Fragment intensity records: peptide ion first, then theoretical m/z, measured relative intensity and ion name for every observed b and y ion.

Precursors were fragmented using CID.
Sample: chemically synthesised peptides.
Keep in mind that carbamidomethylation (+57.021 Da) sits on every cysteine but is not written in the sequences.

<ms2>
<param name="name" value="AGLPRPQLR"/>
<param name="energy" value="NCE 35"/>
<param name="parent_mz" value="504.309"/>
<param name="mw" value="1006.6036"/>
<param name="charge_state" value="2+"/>
<peak_list>
  <ion mz="175.119" int="23.8" annotation="y1"/>
  <ion mz="242.150" int="5.8" annotation="b3"/>
  <ion mz="248.156" int="1.3" annotation="b5 2+"/>
  <ion mz="257.161" int="3.0" annotation="y4 2+"/>
  <ion mz="288.203" int="6.0" annotation="y2"/>
  <ion mz="296.682" int="4.0" annotation="b6 2+"/>
  <ion mz="339.203" int="3.0" annotation="b4"/>
  <ion mz="360.711" int="2.0" annotation="b7 2+"/>
  <ion mz="383.738" int="20.7" annotation="y6 2+"/>
  <ion mz="416.262" int="3.6" annotation="y3"/>
  <ion mz="417.253" int="5.4" annotation="b8 2+"/>
  <ion mz="440.280" int="7.4" annotation="y7 2+"/>
  <ion mz="468.791" int="7.3" annotation="y8 2+"/>
  <ion mz="495.304" int="100.0" annotation="b5"/>
  <ion mz="513.314" int="48.5" annotation="y4"/>
  <ion mz="592.357" int="6.9" annotation="b6"/>
  <ion mz="669.415" int="0.6" annotation="y5"/>
  <ion mz="720.415" int="8.5" annotation="b7"/>
  <ion mz="766.468" int="8.2" annotation="y6"/>
  <ion mz="833.499" int="39.7" annotation="b8"/>
  <ion mz="879.552" int="2.1" annotation="y7"/>
</peak_list>
</ms2>

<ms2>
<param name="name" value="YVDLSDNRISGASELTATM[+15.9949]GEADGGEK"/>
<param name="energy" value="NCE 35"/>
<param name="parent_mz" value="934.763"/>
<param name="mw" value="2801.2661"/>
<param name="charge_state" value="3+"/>
<peak_list>
  <ion mz="263.139" int="1.4" annotation="b2"/>
  <ion mz="276.155" int="1.5" annotation="y2"/>
  <ion mz="333.177" int="6.2" annotation="y3"/>
  <ion mz="353.156" int="2.6" annotation="y7 2+"/>
  <ion mz="378.166" int="2.4" annotation="b3"/>
  <ion mz="390.198" int="12.9" annotation="y4"/>
  <ion mz="455.185" int="5.4" annotation="y9 2+"/>
  <ion mz="491.250" int="8.5" annotation="b4"/>
  <ion mz="505.225" int="29.8" annotation="y5"/>
  <ion mz="541.227" int="6.0" annotation="y11 2+"/>
  <ion mz="576.262" int="38.2" annotation="y6"/>
  <ion mz="578.282" int="2.4" annotation="b5"/>
  <ion mz="582.288" int="6.3" annotation="b10 2+"/>
  <ion mz="591.751" int="6.7" annotation="y12 2+"/>
  <ion mz="610.799" int="2.7" annotation="b11 2+"/>
  <ion mz="646.318" int="11.5" annotation="b12 2+"/>
  <ion mz="648.293" int="18.0" annotation="y13 2+"/>
  <ion mz="693.309" int="9.2" annotation="b6"/>
  <ion mz="705.305" int="19.2" annotation="y7"/>
  <ion mz="754.355" int="28.0" annotation="b14 2+"/>
  <ion mz="756.330" int="30.1" annotation="y15 2+"/>
  <ion mz="762.326" int="100.0" annotation="y8"/>
  <ion mz="791.849" int="8.6" annotation="y16 2+"/>
  <ion mz="807.352" int="22.7" annotation="b7"/>
  <ion mz="810.897" int="49.9" annotation="b15 2+"/>
  <ion mz="820.359" int="33.0" annotation="y17 2+"/>
  <ion mz="861.421" int="54.2" annotation="b16 2+"/>
  <ion mz="896.939" int="37.1" annotation="b17 2+"/>
  <ion mz="909.362" int="55.0" annotation="y9"/>
  <ion mz="920.417" int="11.2" annotation="y19 2+"/>
  <ion mz="947.463" int="14.7" annotation="b18 2+"/>
  <ion mz="963.453" int="10.4" annotation="b8"/>
  <ion mz="998.468" int="4.9" annotation="y20 2+"/>
  <ion mz="1010.410" int="79.2" annotation="y10"/>
  <ion mz="1020.981" int="36.1" annotation="b19 2+"/>
  <ion mz="1049.491" int="12.6" annotation="b20 2+"/>
  <ion mz="1055.490" int="20.6" annotation="y21 2+"/>
  <ion mz="1076.537" int="15.0" annotation="b9"/>
  <ion mz="1081.447" int="65.8" annotation="y11"/>
  <ion mz="1113.003" int="8.6" annotation="y22 2+"/>
  <ion mz="1114.013" int="53.0" annotation="b21 2+"/>
  <ion mz="1149.531" int="56.3" annotation="b22 2+"/>
  <ion mz="1156.519" int="21.8" annotation="y23 2+"/>
  <ion mz="1163.569" int="16.0" annotation="b10"/>
  <ion mz="1182.494" int="40.0" annotation="y12"/>
  <ion mz="1207.045" int="35.9" annotation="b23 2+"/>
  <ion mz="1213.061" int="4.8" annotation="y24 2+"/>
  <ion mz="1220.591" int="15.1" annotation="b11"/>
  <ion mz="1235.556" int="16.0" annotation="b24 2+"/>
  <ion mz="1270.574" int="27.9" annotation="y25 2+"/>
  <ion mz="1291.628" int="10.2" annotation="b12"/>
  <ion mz="1295.578" int="16.1" annotation="y13"/>
  <ion mz="1320.109" int="15.6" annotation="y26 2+"/>
  <ion mz="1328.588" int="34.7" annotation="b26 2+"/>
  <ion mz="1378.660" int="10.1" annotation="b13"/>
  <ion mz="1424.621" int="7.4" annotation="y14"/>
  <ion mz="1507.702" int="10.7" annotation="b14"/>
  <ion mz="1582.690" int="3.8" annotation="y16"/>
  <ion mz="1620.786" int="11.9" annotation="b15"/>
  <ion mz="1721.834" int="11.3" annotation="b16"/>
  <ion mz="1792.871" int="4.6" annotation="b17"/>
</peak_list>
</ms2>

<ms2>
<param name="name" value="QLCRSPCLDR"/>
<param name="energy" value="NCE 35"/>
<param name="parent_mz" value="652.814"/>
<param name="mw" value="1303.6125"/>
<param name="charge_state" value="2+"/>
<peak_list>
  <ion mz="242.150" int="3.0" annotation="b2"/>
  <ion mz="290.146" int="3.3" annotation="y2"/>
  <ion mz="323.160" int="5.1" annotation="b5 2+"/>
  <ion mz="330.660" int="1.3" annotation="y5 2+"/>
  <ion mz="371.687" int="2.3" annotation="b6 2+"/>
  <ion mz="374.176" int="0.8" annotation="y6 2+"/>
  <ion mz="402.181" int="2.2" annotation="b3"/>
  <ion mz="403.230" int="5.3" annotation="y3"/>
  <ion mz="451.702" int="1.6" annotation="b7 2+"/>
  <ion mz="452.227" int="5.0" annotation="y7 2+"/>
  <ion mz="508.244" int="1.4" annotation="b8 2+"/>
  <ion mz="532.242" int="5.8" annotation="y8 2+"/>
  <ion mz="558.282" int="11.0" annotation="b4"/>
  <ion mz="563.261" int="5.4" annotation="y4"/>
  <ion mz="565.758" int="5.9" annotation="b9 2+"/>
  <ion mz="660.313" int="29.7" annotation="y5"/>
  <ion mz="742.366" int="1.1" annotation="b6"/>
  <ion mz="747.345" int="39.1" annotation="y6"/>
  <ion mz="902.397" int="5.2" annotation="b7"/>
  <ion mz="903.447" int="2.3" annotation="y7"/>
  <ion mz="1015.481" int="7.4" annotation="b8"/>
  <ion mz="1063.477" int="0.5" annotation="y8"/>
  <ion mz="1130.508" int="100.0" annotation="b9"/>
  <ion mz="1176.561" int="0.5" annotation="y9"/>
</peak_list>
</ms2>

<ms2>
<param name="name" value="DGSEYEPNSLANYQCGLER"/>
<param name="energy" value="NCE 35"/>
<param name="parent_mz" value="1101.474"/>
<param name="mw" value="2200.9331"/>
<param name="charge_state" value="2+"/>
<peak_list>
  <ion mz="389.130" int="0.9" annotation="b4"/>
  <ion mz="417.246" int="0.7" annotation="y3"/>
  <ion mz="474.267" int="10.7" annotation="y4"/>
  <ion mz="552.194" int="3.7" annotation="b5"/>
  <ion mz="634.298" int="22.7" annotation="y5"/>
  <ion mz="681.236" int="26.2" annotation="b6"/>
  <ion mz="761.359" int="16.8" annotation="y13 2+"/>
  <ion mz="762.356" int="34.8" annotation="y6"/>
  <ion mz="778.289" int="0.8" annotation="b7"/>
  <ion mz="825.881" int="7.3" annotation="y14 2+"/>
  <ion mz="892.332" int="3.3" annotation="b8"/>
  <ion mz="907.412" int="10.6" annotation="y15 2+"/>
  <ion mz="925.420" int="22.0" annotation="y7"/>
  <ion mz="979.364" int="5.2" annotation="b9"/>
  <ion mz="1039.463" int="39.0" annotation="y8"/>
  <ion mz="1043.960" int="2.8" annotation="y18 2+"/>
  <ion mz="1092.448" int="9.2" annotation="b10"/>
  <ion mz="1110.500" int="45.5" annotation="y9"/>
  <ion mz="1163.485" int="15.7" annotation="b11"/>
  <ion mz="1223.584" int="9.4" annotation="y10"/>
  <ion mz="1277.528" int="7.5" annotation="b12"/>
  <ion mz="1310.616" int="9.8" annotation="y11"/>
  <ion mz="1424.659" int="5.4" annotation="y12"/>
  <ion mz="1440.591" int="12.3" annotation="b13"/>
  <ion mz="1521.711" int="100.0" annotation="y13"/>
  <ion mz="1568.650" int="4.7" annotation="b14"/>
  <ion mz="1650.754" int="11.2" annotation="y14"/>
  <ion mz="1728.681" int="2.9" annotation="b15"/>
  <ion mz="1785.702" int="0.4" annotation="b16"/>
  <ion mz="1813.817" int="1.0" annotation="y15"/>
  <ion mz="1898.786" int="2.3" annotation="b17"/>
</peak_list>
</ms2>

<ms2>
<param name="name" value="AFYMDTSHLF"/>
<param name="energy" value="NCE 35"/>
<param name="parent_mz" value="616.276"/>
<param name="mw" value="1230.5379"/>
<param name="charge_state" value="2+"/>
<peak_list>
  <ion mz="219.113" int="12.3" annotation="b2"/>
  <ion mz="279.170" int="7.0" annotation="y2"/>
  <ion mz="360.172" int="0.4" annotation="y6 2+"/>
  <ion mz="382.176" int="18.3" annotation="b3"/>
  <ion mz="416.229" int="8.3" annotation="y3"/>
  <ion mz="477.195" int="11.0" annotation="b8 2+"/>
  <ion mz="503.261" int="13.6" annotation="y4"/>
  <ion mz="507.223" int="28.1" annotation="y8 2+"/>
  <ion mz="513.217" int="10.5" annotation="b4"/>
  <ion mz="533.737" int="100.0" annotation="b9 2+"/>
  <ion mz="604.309" int="16.0" annotation="y5"/>
  <ion mz="628.244" int="6.0" annotation="b5"/>
  <ion mz="719.336" int="31.3" annotation="y6"/>
  <ion mz="729.291" int="7.5" annotation="b6"/>
  <ion mz="816.323" int="8.2" annotation="b7"/>
  <ion mz="850.376" int="32.1" annotation="y7"/>
  <ion mz="953.382" int="16.3" annotation="b8"/>
  <ion mz="1013.440" int="47.3" annotation="y8"/>
  <ion mz="1066.466" int="32.3" annotation="b9"/>
  <ion mz="1160.508" int="0.2" annotation="y9"/>
</peak_list>
</ms2>

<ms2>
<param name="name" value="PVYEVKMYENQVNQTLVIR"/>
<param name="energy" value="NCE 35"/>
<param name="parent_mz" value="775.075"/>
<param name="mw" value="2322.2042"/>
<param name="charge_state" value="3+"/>
<peak_list>
  <ion mz="288.203" int="8.3" annotation="y2"/>
  <ion mz="301.205" int="1.3" annotation="y5 2+"/>
  <ion mz="360.192" int="3.3" annotation="b3"/>
  <ion mz="365.235" int="1.9" annotation="y6 2+"/>
  <ion mz="387.271" int="10.7" annotation="y3"/>
  <ion mz="422.256" int="4.2" annotation="y7 2+"/>
  <ion mz="424.223" int="3.7" annotation="b7 2+"/>
  <ion mz="489.234" int="13.0" annotation="b4"/>
  <ion mz="500.355" int="15.7" annotation="y4"/>
  <ion mz="505.754" int="8.2" annotation="b8 2+"/>
  <ion mz="570.276" int="6.1" annotation="b9 2+"/>
  <ion mz="588.303" int="19.8" annotation="b5"/>
  <ion mz="592.841" int="3.4" annotation="y10 2+"/>
  <ion mz="601.403" int="22.0" annotation="y5"/>
  <ion mz="627.297" int="24.1" annotation="b10 2+"/>
  <ion mz="657.362" int="18.5" annotation="y11 2+"/>
  <ion mz="691.326" int="39.5" annotation="b11 2+"/>
  <ion mz="716.398" int="18.8" annotation="b6"/>
  <ion mz="729.462" int="42.6" annotation="y6"/>
  <ion mz="738.894" int="33.7" annotation="y12 2+"/>
  <ion mz="740.861" int="55.8" annotation="b12 2+"/>
  <ion mz="797.882" int="6.5" annotation="b13 2+"/>
  <ion mz="804.414" int="7.3" annotation="y13 2+"/>
  <ion mz="843.505" int="74.9" annotation="y7"/>
  <ion mz="847.438" int="11.6" annotation="b7"/>
  <ion mz="861.911" int="17.2" annotation="b14 2+"/>
  <ion mz="912.435" int="17.7" annotation="b15 2+"/>
  <ion mz="917.996" int="20.3" annotation="y15 2+"/>
  <ion mz="942.573" int="34.7" annotation="y8"/>
  <ion mz="968.977" int="12.1" annotation="b16 2+"/>
  <ion mz="982.517" int="17.5" annotation="y16 2+"/>
  <ion mz="1010.502" int="10.5" annotation="b8"/>
  <ion mz="1018.512" int="14.0" annotation="b17 2+"/>
  <ion mz="1064.049" int="100.0" annotation="y17 2+"/>
  <ion mz="1070.632" int="14.1" annotation="y9"/>
  <ion mz="1075.054" int="16.2" annotation="b18 2+"/>
  <ion mz="1113.583" int="9.3" annotation="y18 2+"/>
  <ion mz="1139.544" int="15.4" annotation="b9"/>
  <ion mz="1184.675" int="3.4" annotation="y10"/>
  <ion mz="1253.587" int="7.4" annotation="b10"/>
  <ion mz="1313.717" int="1.5" annotation="y11"/>
  <ion mz="1381.646" int="6.7" annotation="b11"/>
  <ion mz="1480.714" int="6.9" annotation="b12"/>
  <ion mz="1594.757" int="1.8" annotation="b13"/>
  <ion mz="1607.821" int="0.3" annotation="y13"/>
</peak_list>
</ms2>

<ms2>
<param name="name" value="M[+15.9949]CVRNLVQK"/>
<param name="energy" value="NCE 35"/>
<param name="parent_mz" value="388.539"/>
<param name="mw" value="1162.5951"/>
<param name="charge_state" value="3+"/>
<peak_list>
  <ion mz="138.089" int="1.8" annotation="y2 2+"/>
  <ion mz="147.113" int="12.5" annotation="y1"/>
  <ion mz="187.624" int="3.4" annotation="y3 2+"/>
  <ion mz="244.166" int="6.9" annotation="y4 2+"/>
  <ion mz="275.171" int="17.6" annotation="y2"/>
  <ion mz="282.125" int="9.3" annotation="b4 2+"/>
  <ion mz="301.187" int="2.7" annotation="y5 2+"/>
  <ion mz="308.073" int="17.9" annotation="b2"/>
  <ion mz="339.147" int="14.3" annotation="b5 2+"/>
  <ion mz="374.240" int="77.8" annotation="y3"/>
  <ion mz="379.238" int="68.7" annotation="y6 2+"/>
  <ion mz="395.689" int="12.7" annotation="b6 2+"/>
  <ion mz="407.142" int="10.2" annotation="b3"/>
  <ion mz="428.772" int="100.0" annotation="y7 2+"/>
  <ion mz="445.223" int="21.7" annotation="b7 2+"/>
  <ion mz="487.324" int="9.1" annotation="y4"/>
  <ion mz="508.787" int="66.8" annotation="y8 2+"/>
  <ion mz="509.252" int="66.8" annotation="b8 2+"/>
  <ion mz="563.243" int="3.7" annotation="b4"/>
  <ion mz="601.367" int="11.3" annotation="y5"/>
  <ion mz="677.286" int="3.7" annotation="b5"/>
  <ion mz="757.468" int="0.1" annotation="y6"/>
  <ion mz="790.370" int="2.1" annotation="b6"/>
  <ion mz="856.536" int="0.2" annotation="y7"/>
  <ion mz="889.438" int="3.3" annotation="b7"/>
</peak_list>
</ms2>

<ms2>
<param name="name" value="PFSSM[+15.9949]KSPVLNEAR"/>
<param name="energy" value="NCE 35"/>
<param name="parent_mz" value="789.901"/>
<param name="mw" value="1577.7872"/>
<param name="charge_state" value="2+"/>
<peak_list>
  <ion mz="245.128" int="5.1" annotation="b2"/>
  <ion mz="246.156" int="10.2" annotation="y2"/>
  <ion mz="332.160" int="6.1" annotation="b3"/>
  <ion mz="375.199" int="4.4" annotation="y3"/>
  <ion mz="391.181" int="16.6" annotation="b7 2+"/>
  <ion mz="419.193" int="2.0" annotation="b4"/>
  <ion mz="439.707" int="4.7" annotation="b8 2+"/>
  <ion mz="443.243" int="2.1" annotation="y8 2+"/>
  <ion mz="489.242" int="12.0" annotation="y4"/>
  <ion mz="489.242" int="12.0" annotation="b9 2+"/>
  <ion mz="507.291" int="2.5" annotation="y9 2+"/>
  <ion mz="566.228" int="7.2" annotation="b5"/>
  <ion mz="580.808" int="1.6" annotation="y10 2+"/>
  <ion mz="602.326" int="14.8" annotation="y5"/>
  <ion mz="624.324" int="4.2" annotation="y11 2+"/>
  <ion mz="667.326" int="1.6" annotation="b12 2+"/>
  <ion mz="667.840" int="30.0" annotation="y12 2+"/>
  <ion mz="694.323" int="22.4" annotation="b6"/>
  <ion mz="701.394" int="3.8" annotation="y6"/>
  <ion mz="741.375" int="7.7" annotation="y13 2+"/>
  <ion mz="781.355" int="56.1" annotation="b7"/>
  <ion mz="798.447" int="58.0" annotation="y7"/>
  <ion mz="878.408" int="0.4" annotation="b8"/>
  <ion mz="885.479" int="68.3" annotation="y8"/>
  <ion mz="977.476" int="100.0" annotation="b9"/>
  <ion mz="1013.574" int="24.7" annotation="y9"/>
  <ion mz="1090.560" int="5.2" annotation="b10"/>
  <ion mz="1160.609" int="5.4" annotation="y10"/>
  <ion mz="1204.603" int="2.7" annotation="b11"/>
  <ion mz="1247.641" int="3.7" annotation="y11"/>
  <ion mz="1333.646" int="8.0" annotation="b12"/>
  <ion mz="1334.673" int="8.6" annotation="y12"/>
  <ion mz="1404.683" int="2.8" annotation="b13"/>
  <ion mz="1481.742" int="0.3" annotation="y13"/>
</peak_list>
</ms2>

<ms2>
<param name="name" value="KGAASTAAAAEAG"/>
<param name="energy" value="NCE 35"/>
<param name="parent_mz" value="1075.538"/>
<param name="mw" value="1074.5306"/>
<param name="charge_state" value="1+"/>
<peak_list>
  <ion mz="328.198" int="1.0" annotation="b4"/>
  <ion mz="415.230" int="1.0" annotation="b5"/>
  <ion mz="418.193" int="0.5" annotation="y5"/>
  <ion mz="489.230" int="0.3" annotation="y6"/>
  <ion mz="516.278" int="3.3" annotation="b6"/>
  <ion mz="560.267" int="0.4" annotation="y7"/>
  <ion mz="587.315" int="10.0" annotation="b7"/>
  <ion mz="658.352" int="18.5" annotation="b8"/>
  <ion mz="661.315" int="0.3" annotation="y8"/>
  <ion mz="729.389" int="30.3" annotation="b9"/>
  <ion mz="748.347" int="1.1" annotation="y9"/>
  <ion mz="800.426" int="43.0" annotation="b10"/>
  <ion mz="819.384" int="0.1" annotation="y10"/>
  <ion mz="890.421" int="0.3" annotation="y11"/>
  <ion mz="929.469" int="85.2" annotation="b11"/>
  <ion mz="947.443" int="4.5" annotation="y12"/>
  <ion mz="1000.506" int="100.0" annotation="b12"/>
</peak_list>
</ms2>